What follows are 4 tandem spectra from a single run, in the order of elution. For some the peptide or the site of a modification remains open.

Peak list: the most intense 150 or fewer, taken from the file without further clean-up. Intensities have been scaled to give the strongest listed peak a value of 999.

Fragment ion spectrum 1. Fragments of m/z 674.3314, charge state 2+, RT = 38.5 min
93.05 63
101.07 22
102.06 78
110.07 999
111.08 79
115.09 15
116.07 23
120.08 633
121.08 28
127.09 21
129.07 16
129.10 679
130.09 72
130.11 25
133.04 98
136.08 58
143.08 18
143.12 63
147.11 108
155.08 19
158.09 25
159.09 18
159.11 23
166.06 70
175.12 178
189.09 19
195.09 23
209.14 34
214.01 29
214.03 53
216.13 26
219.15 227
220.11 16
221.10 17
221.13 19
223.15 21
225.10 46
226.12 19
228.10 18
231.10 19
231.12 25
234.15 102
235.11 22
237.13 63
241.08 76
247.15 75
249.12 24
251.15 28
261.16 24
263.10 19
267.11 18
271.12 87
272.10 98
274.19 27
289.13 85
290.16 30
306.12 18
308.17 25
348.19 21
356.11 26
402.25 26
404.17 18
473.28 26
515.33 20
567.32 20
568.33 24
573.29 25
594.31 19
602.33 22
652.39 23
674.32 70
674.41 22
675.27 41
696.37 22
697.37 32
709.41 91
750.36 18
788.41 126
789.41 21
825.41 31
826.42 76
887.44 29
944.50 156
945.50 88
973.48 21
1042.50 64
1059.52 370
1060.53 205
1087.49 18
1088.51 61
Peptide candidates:
  C[Carbamidomethyl]KN[Deamidated]GVWEQAVR, high
Mass error: +6.0 ppm
Bond coverage: 8 of 10
Order not fixed by the main ion series: G4-V5, Q8-A9
Fragment ions:
mz,ion
101.07,imm(Q)
102.06,imm(E)
133.04,a1
158.09,y1-NH3
159.09,imm(W)
175.12,y1
271.12,b2-H2O
272.10,b2-NH3
274.19,y2
289.13,b2
473.28,y4
594.31,y10(2+)
602.33,y5
674.32,precursor(2+)
788.41,y6
789.41,y6+i
944.50,y8
945.50,y8+i
1042.50,y9-NH3
1059.52,y9
1060.53,y9+i

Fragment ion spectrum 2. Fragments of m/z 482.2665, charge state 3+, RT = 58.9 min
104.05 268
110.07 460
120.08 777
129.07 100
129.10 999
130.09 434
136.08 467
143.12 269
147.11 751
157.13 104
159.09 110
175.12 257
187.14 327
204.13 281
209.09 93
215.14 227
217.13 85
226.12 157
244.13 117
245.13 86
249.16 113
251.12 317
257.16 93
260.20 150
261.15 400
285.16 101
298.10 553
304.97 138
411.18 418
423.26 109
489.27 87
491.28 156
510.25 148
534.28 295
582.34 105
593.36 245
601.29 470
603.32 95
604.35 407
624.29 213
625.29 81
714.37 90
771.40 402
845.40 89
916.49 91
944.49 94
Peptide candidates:
  C[Carbamidomethyl]HLVNINGLYLK isolated at M+1, high
Bond coverage: 8 of 11
Order not fixed by the main ion series: C1-H2, I6-N7, G8-L9
Fragment ions:
mz,ion
110.07,imm(H)
129.10,y1-H2O
130.09,y1-NH3
136.08,imm(Y)
147.11,y1
260.20,y2
285.16,int. ING
298.10,b2
411.18,b3
423.26,y3
510.25,b4
593.36,y5
624.29,b5

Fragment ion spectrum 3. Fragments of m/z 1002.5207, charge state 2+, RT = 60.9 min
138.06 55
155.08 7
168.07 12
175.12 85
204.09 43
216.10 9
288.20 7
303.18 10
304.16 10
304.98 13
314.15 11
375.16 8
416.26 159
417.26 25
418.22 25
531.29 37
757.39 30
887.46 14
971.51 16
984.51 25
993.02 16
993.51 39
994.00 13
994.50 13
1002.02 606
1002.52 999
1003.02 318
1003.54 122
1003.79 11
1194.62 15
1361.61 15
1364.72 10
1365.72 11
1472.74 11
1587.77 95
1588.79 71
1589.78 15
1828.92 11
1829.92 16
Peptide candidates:
  GSGATTFGLGQIRPEDIQR isolated at M+1, fairly high
Bond coverage: 5 of 18
Order not fixed by the main ion series: G1-R13, P14-E15
Fragment ions:
mz,ion
175.12,y1
216.10,int. SGA
303.18,y2
416.26,y3
417.26,y3+i
531.29,y4
757.39,y6
993.02,precursor-H2O(2+)
993.51,precursor-NH3(2+)
1002.02,precursor(2+)
1002.52,precursor(2+)+i
1194.62,y10-NH3
1364.72,y12-NH3
1365.72,y12-NH3+i
1472.74,b15
1587.77,b16
1588.79,b16+i
1589.78,b16+2i
1828.92,b18
1829.92,b18+i

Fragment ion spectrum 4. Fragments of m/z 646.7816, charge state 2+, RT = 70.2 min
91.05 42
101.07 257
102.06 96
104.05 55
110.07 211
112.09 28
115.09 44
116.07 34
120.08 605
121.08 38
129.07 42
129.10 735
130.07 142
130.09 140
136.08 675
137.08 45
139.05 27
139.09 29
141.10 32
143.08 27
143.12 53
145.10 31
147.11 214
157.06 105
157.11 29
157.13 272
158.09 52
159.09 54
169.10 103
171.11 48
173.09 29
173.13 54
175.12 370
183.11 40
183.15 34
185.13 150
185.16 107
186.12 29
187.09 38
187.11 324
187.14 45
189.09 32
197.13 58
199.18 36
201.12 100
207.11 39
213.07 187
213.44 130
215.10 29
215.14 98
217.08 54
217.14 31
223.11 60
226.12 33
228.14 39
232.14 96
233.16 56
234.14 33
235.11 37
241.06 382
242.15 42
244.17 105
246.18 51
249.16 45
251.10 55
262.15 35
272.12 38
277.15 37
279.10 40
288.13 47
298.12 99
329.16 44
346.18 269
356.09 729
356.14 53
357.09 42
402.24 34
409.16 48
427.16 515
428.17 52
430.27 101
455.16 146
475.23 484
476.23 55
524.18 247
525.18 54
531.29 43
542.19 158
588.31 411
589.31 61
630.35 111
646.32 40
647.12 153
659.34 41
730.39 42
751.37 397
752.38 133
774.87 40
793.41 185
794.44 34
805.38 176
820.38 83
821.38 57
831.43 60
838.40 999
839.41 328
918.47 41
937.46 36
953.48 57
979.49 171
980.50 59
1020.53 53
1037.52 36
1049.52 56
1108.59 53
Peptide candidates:
  C[Pyro-carbamidomethyl]PDVSYIENGR, medium
Fragment ions:
mz,ion
102.06,imm(E)
112.09,imm(R-NH3)
136.08,imm(Y)
137.08,imm(Y)+i
157.11,y1-H2O
158.09,y1-NH3
169.10,int. VS-H2O
175.12,y1
187.11,int. VS
213.07,a2
215.10,int. DV
223.11,int. SY-CO
232.14,y2
241.06,b2
249.16,int. YI-CO
251.10,int. SY
277.15,int. YI
329.16,y3-NH3
346.18,y3
356.09,b3
357.09,b3+i
427.16,a4
428.17,a4+i
455.16,b4
475.23,y4
476.23,y4+i
524.18,b5-H2O
525.18,b5-H2O+i
542.19,b5
588.31,y5
589.31,y5+i
751.37,y6
752.38,y6+i
838.40,y7
839.41,y7+i

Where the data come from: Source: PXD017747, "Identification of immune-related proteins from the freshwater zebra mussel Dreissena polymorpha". Species of origin: Dreissena polymorpha. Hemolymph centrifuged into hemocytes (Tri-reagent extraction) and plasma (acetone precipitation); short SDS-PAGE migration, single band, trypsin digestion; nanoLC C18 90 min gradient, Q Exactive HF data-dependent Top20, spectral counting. The protease here was trypsin. The instrument was Q Exactive HF.